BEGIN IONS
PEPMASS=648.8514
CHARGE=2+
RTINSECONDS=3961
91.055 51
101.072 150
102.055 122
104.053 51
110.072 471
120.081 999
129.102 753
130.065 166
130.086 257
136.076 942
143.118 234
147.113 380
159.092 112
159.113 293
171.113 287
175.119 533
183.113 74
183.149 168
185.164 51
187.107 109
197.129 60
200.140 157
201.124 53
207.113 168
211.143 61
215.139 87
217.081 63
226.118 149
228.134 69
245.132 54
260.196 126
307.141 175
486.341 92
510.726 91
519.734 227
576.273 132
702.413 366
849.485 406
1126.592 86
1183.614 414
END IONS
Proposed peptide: IGGGYFSELVVR
Confidence in the match: 99%
Matched intensity: 52%
Cleavages seen: 7 of 11
Stretches of unproven order: G4-Y5, S7-E8, L9-V11
Annotation:
y1	175.12
y4	486.34
y6	702.41
y7	849.49
y10	1126.59
y11	1183.61
b2	171.11
b3	228.13
a2	143.12
a3	200.14
int SE	217.08
Imm-E	102.06
Imm-F	120.08
Imm-Y	136.08

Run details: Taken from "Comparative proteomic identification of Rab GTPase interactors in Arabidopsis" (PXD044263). Taxonomy: Arabidopsis thaliana. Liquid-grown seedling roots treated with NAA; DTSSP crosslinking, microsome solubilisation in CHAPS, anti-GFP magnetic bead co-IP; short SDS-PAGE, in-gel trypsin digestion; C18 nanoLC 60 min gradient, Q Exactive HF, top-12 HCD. The sample: strain: Col-0; material: roots; treatment: naphthyl acetic acid; dose: 5 µM; time: 3 days after treatment (17 days growth); medium: 0.3x Murashige and Skoog, 1% sucrose, liquid; extract: anti-GFP co-immunoprecipitation of crosslinked microsomes. The digestion used trypsin.